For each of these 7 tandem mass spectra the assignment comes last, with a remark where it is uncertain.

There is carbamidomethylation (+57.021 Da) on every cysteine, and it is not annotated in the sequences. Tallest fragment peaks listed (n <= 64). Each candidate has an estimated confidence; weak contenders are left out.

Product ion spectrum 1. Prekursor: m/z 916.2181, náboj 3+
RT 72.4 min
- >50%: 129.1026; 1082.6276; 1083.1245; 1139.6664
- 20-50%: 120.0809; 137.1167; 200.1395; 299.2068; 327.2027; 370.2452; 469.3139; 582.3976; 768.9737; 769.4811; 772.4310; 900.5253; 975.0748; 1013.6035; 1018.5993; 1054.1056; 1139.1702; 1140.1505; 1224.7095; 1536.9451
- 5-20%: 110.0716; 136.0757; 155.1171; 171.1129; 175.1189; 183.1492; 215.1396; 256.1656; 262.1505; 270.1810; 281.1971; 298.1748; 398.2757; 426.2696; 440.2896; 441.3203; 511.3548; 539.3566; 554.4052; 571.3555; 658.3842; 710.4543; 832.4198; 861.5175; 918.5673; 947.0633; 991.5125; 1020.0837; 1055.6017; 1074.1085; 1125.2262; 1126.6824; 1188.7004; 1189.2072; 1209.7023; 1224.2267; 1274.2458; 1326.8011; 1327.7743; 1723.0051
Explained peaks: 175.1189 y_1 +R; 262.1505 y_2 +S; 571.3555 y_5 +PLV; 658.3842 y_6 +S; 772.4310 y_7 +N; 900.5253 y_8 +K; 1013.6035 y_9 +L; 1126.6824 y_10 +L; 1326.8011 y_12 +SL; 1536.9451 y_14 +PL; 768.9737 y_14++; 861.5175 y_16++ +GQ; 975.0748 y_19++ +GGI; 1018.5993 y_20++ +S; 1054.1056 y_21++ +A; 1082.6276 y_22++ +G; 1139.1702 y_23++ +L; 1188.7004 y_24++ +V; 1224.2267 y_25++ +A; 200.1395 b_2 +AK; 299.2068 b_3 +V; 370.2452 b_4 +A; 469.3139 b_5 +V; 582.3976 b_6 +L; 710.4543 b_8 +GA; 1209.7023 b_14; 1074.1085 y_22-NH3++; 281.1971 b_3-H2O; 441.3203 a_5; 554.4052 a_6; 171.1129 internal VA; 270.1810 internal VAV; 298.1748 internal PLS; 398.2757 internal KVAV; 769.4811 y_14++ isotope; 1083.1245 y_22++ isotope; 1139.6664 y_23++ isotope; 1189.2072 y_24++ isotope
Suggested sequence: AKVAVLGASGGIGQPLSLLLKNSPLVSR with an M+1 precursor, probability 90%
Modified residues: none
Monoisotopic mass: 2744.6276 Da
Share of listed intensity explained: 71%
Neutral mass: 2745.632 Da (M+1 peak)

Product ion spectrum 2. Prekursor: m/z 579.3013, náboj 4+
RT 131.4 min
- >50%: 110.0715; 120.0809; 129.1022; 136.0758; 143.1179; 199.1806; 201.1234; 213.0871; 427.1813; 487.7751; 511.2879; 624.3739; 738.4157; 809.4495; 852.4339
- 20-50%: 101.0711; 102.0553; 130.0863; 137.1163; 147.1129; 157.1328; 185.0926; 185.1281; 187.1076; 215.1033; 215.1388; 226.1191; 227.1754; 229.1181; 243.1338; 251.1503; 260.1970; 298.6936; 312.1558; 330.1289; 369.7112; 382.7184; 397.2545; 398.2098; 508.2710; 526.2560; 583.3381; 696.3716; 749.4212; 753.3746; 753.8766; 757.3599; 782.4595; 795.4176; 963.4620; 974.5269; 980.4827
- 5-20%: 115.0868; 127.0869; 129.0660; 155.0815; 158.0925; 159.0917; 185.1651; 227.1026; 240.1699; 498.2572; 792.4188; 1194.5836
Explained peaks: 147.1129 y_1 +K; 260.1970 y_2 +L; 397.2545 y_3 +H; 583.3381 y_4 +W; 795.4176 y_6 +PD; 398.2098 y_6++; 852.4339 y_7 +G; 980.4827 y_8 +Q; 1194.5836 y_10 +DV; 753.3746 y_13++ +PDV; 809.4495 b_7; 129.1022 y_1-H2O; 130.0863 y_1-NH3; 963.4620 y_8-NH3; 792.4188 b_7-NH3; 240.1699 a_2; 312.1558 internal DVP; 330.1289 internal DVD; 427.1813 internal DVPD; 101.0711 imm. Q; 110.0715 imm. H; 159.0917 imm. W; 753.8766 y_13++ isotope
Suggested sequence: (ac)-PKVDIDVPDVDVQGPDWHLK, probability 90%
Modified residues: acetylation on the N-terminus
Monoisotopic mass: 2313.1641 Da
Share of listed intensity explained: 37%
Neutral mass: 2313.176 Da

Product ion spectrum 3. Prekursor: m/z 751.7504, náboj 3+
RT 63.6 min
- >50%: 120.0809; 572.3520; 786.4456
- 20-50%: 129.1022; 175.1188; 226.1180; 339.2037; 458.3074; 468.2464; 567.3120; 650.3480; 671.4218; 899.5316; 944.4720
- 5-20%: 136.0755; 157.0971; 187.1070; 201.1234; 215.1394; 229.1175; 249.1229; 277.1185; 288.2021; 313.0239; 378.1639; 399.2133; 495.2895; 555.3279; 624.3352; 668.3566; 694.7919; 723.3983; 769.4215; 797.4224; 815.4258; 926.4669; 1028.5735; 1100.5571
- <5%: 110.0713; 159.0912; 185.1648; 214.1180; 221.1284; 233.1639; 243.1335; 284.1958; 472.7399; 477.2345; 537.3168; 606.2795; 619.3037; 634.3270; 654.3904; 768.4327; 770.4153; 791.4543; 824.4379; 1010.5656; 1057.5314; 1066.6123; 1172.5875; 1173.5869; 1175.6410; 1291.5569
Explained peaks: 175.1188 y_1 +R; 288.2021 y_2 +L; 458.3074 y_4 +GI; 572.3520 y_5 +N; 671.4218 y_6 +V; 786.4456 y_7 +D; 899.5316 y_8 +I; 1028.5735 y_9 +E; 1175.6410 y_10 +F; 555.3279 y_5-NH3; 654.3904 y_6-NH3; 768.4327 y_7-H2O; 769.4215 y_7-NH3; 1010.5656 y_9-H2O; 668.3566 b_12-H2O++; 129.1022 internal GV-CO; 157.0971 internal GV; 201.1234 internal VT; 214.1180 internal VN; 215.1394 internal IE-CO; 221.1284 internal TF-CO; 226.1180 internal PQ; 229.1175 internal EV; 243.1335 internal IE; 249.1229 internal TF; 277.1185 internal FE; 284.1958 internal GIL; 339.2037 internal PQI; 378.1639 internal TFE; 468.2464 internal PQIE; 477.2345 internal EVTF; 567.3120 internal PQIEV; 120.0809 imm. F
Suggested sequence: PRGVPQIEVTFEIDVNGILR with an M+1 precursor, probability 90%
Modified residues: none
Monoisotopic mass: 2251.2325 Da
Share of listed intensity explained: 74%
Neutral mass: 2252.229 Da (M+1 peak)

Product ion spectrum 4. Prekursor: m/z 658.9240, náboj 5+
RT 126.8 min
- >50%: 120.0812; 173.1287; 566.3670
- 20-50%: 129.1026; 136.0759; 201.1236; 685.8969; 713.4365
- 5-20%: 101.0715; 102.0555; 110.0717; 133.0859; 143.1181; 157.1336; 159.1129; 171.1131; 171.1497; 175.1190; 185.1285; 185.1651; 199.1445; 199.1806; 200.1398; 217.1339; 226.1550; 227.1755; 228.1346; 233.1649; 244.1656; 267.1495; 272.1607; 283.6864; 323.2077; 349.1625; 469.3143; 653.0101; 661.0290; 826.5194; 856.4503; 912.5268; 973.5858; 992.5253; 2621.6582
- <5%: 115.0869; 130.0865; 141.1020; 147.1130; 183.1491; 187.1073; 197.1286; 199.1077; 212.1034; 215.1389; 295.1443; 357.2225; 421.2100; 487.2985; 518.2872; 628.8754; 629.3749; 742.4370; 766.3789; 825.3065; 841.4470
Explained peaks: 147.1130 y_1 +K; 244.1656 y_2 +P; 469.3143 y_4 +PK; 566.3670 y_5 +P; 283.6864 y_5++; 713.4365 y_6 +F; 357.2225 y_6++; 826.5194 y_7 +L; 973.5858 y_8 +F; 487.2985 y_8++; 628.8754 y_11++ +PSV; 685.8969 y_13++ +GG; 742.4370 y_14++ +L; 129.1026 y_1-H2O; 130.0865 y_1-NH3; 226.1550 y_2-H2O; 143.1181 internal LG-CO; 159.1129 internal SV-CO; 171.1131 internal LG; 187.1073 internal SV; 199.1806 internal LL-CO; 212.1034 internal GGP; 227.1755 internal LL; 228.1346 internal LGG; 323.2077 internal PPK; 102.0555 imm. E; 110.0717 imm. H; 120.0812 imm. F; 629.3749 y_11++ isotope
Suggested sequence: (carb)-CDKTHTCPPCPAPELLGGPSVFLFPPKPK, probability 90%
Modified residues: carbamylation on the N-terminus
Monoisotopic mass: 3289.6086 Da
Share of listed intensity explained: 57%
Neutral mass: 3289.584 Da

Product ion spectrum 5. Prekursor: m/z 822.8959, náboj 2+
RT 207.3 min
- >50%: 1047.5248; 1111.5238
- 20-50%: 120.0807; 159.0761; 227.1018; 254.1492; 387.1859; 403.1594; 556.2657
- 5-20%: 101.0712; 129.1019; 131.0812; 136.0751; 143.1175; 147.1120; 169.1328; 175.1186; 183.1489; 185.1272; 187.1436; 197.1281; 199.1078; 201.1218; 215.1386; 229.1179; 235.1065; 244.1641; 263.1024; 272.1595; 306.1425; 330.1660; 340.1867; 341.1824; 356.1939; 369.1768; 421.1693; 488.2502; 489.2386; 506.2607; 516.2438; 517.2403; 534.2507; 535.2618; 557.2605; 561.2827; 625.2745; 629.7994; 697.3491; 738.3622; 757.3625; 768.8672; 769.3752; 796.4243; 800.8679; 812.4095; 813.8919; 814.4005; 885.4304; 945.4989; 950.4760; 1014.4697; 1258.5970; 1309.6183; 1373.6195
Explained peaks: 175.1186 y_1 +R; 625.2745 y_5; 738.3622 y_6 +L; 885.4304 y_7 +F; 1014.4697 y_8 +E; 1111.5238 y_9 +P; 556.2657 y_9++; 1258.5970 y_10 +F; 629.7994 y_10++; 1373.6195 y_11 +D; 159.0761 b_2 +GT; 272.1595 b_3 +I; 387.1859 b_4 +D; 534.2507 b_5 +F; 561.2827 y_5-CH4SO; 950.4760 y_8-CH4SO; 1047.5248 y_9-CH4SO; 1309.6183 y_11-CH4SO; 254.1492 b_3-H2O; 369.1768 b_4-H2O; 516.2438 b_5-H2O; 131.0812 a_2; 244.1641 a_3; 506.2607 a_5; 187.1436 internal TI-CO; 197.1281 internal TI-H2O; 199.1078 internal PE-CO; 201.1218 internal ID-CO; 215.1386 internal TI; 227.1018 internal PE; 229.1179 internal ID; 235.1065 internal DF-CO; 263.1024 internal DF; 330.1660 internal TID; 120.0807 imm. F
Suggested sequence: GTIDFPEFLTM(ox)MAR, probability 50%; or GTIDFPEFLTMM(ox)AR, probability 50%
Neutral mass: 1643.777 Da

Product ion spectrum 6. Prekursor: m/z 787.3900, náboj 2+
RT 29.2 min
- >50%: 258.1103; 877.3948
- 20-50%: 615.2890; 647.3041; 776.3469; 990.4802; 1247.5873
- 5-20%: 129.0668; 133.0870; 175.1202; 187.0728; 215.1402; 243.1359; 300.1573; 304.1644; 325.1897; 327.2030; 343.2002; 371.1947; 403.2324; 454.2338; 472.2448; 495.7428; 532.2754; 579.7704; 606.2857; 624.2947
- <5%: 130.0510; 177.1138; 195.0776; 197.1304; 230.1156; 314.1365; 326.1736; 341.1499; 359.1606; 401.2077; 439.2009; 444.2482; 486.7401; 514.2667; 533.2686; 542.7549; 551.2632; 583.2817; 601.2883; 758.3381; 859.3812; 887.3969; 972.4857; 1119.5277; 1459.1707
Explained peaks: 175.1202 y_1 +R; 304.1644 y_2 +E; 403.2324 y_3 +V; 532.2754 y_4 +E; 647.3041 y_5 +D; 776.3469 y_6 +E; 877.3948 y_7 +T; 439.2009 y_7++; 990.4802 y_8 +L; 495.7428 y_8++; 1119.5277 y_9 +E; 1247.5873 y_11 +AG; 624.2947 y_11++; 514.2667 y_4-H2O; 758.3381 y_6-H2O; 859.3812 y_7-H2O; 486.7401 y_8-H2O++; 551.2632 y_9-H2O++; 579.7704 y_10-H2O++; 615.2890 y_11-H2O++; 129.0668 internal AG; 187.0728 internal GE; 197.1304 internal LT-H2O; 215.1402 internal LT; 243.1359 internal EL; 258.1103 internal AGE; 300.1573 internal GEL; 371.1947 internal AGEL; 401.2077 internal GELT
Suggested sequence: (ac)-KRAGELTEDEVER, probability 90%
Modified residues: acetylation on the N-terminus
Monoisotopic mass: 1572.7744 Da
Share of listed intensity explained: 86%
Neutral mass: 1572.765 Da

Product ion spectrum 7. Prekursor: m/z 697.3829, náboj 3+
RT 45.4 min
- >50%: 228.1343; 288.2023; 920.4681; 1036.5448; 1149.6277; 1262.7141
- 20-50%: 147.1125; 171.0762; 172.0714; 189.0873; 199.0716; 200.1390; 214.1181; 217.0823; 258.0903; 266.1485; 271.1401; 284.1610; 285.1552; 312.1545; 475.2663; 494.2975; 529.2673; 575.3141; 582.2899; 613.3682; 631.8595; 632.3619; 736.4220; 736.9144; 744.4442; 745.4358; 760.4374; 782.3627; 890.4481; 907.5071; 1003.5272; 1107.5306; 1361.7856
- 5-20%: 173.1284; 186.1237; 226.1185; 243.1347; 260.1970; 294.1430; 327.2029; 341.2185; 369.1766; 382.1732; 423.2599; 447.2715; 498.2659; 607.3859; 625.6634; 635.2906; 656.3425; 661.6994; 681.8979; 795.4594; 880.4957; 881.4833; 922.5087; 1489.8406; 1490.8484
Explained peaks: 147.1125 y_1 +K; 260.1970 y_2 +L; 423.2599 y_3 +Y; 494.2975 y_4 +A; 607.3859 y_5 +I; 744.4442 y_6 +H; 907.5071 y_7 +Y; 1036.5448 y_8 +E; 1149.6277 y_9 +L; 575.3141 y_9++; 1262.7141 y_10 +L; 631.8595 y_10++; 1361.7856 y_11 +V; 1489.8406 y_12 +Q; 745.4358 y_12++; 880.4957 y_15++ +GNV; 217.0823 b_2 +ES; 736.4220 y_12-H2O++; 736.9144 y_12-NH3++; 199.0716 b_2-H2O; 312.1545 b_3-H2O; 369.1766 b_4-H2O; 582.2899 b_6-H2O; 922.5087 b_9-H2O; 189.0873 a_2; 172.0714 internal GN; 186.1237 internal NV-CO; 200.1390 internal VQ-CO; 214.1181 internal NV; 228.1343 internal VQ; 243.1347 internal LE; 271.1401 internal GNV; 285.1552 internal IGN; 327.2029 internal VQV; 341.2185 internal QVL; 632.3619 y_10++ isotope; 1490.8484 y_12 isotope
Suggested sequence: ESIGNVQVLLEYHIAYLK with an M+1 precursor, probability 90%
Modified residues: none
Monoisotopic mass: 2088.1255 Da
Share of listed intensity explained: 61%
Neutral mass: 2089.127 Da (M+1 peak)

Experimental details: The biological material was derived from Homo sapiens. Fragmented using HCD.